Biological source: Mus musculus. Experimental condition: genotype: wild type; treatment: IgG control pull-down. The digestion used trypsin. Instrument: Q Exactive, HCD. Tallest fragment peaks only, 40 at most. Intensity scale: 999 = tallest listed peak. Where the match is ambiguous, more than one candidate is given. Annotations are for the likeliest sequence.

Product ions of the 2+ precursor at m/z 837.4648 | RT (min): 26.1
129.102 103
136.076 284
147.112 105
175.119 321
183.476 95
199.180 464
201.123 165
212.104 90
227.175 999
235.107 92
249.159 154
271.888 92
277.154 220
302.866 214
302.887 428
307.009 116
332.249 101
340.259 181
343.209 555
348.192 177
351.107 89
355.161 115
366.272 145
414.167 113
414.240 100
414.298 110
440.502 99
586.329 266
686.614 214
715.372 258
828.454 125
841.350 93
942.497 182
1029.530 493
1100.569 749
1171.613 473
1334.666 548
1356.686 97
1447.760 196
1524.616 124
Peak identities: y1 175.119, y3 343.209, y6 586.329, y8 828.454, y9 942.497, y10 1029.530, y11 1100.569, y12 1171.613, y13 1334.666, y14 1447.760, b2 227.175, b3 340.259, y14-18^2 715.372, a2 199.180, int(YA) 235.107, int(IY-28) 249.159, int(IY) 277.154, int(IYA) 348.192, imm Y 136.076
Interpretation: LLIYAASNVE(me)SGVPAR - 0.25
Neutral mass: 1672.915 Da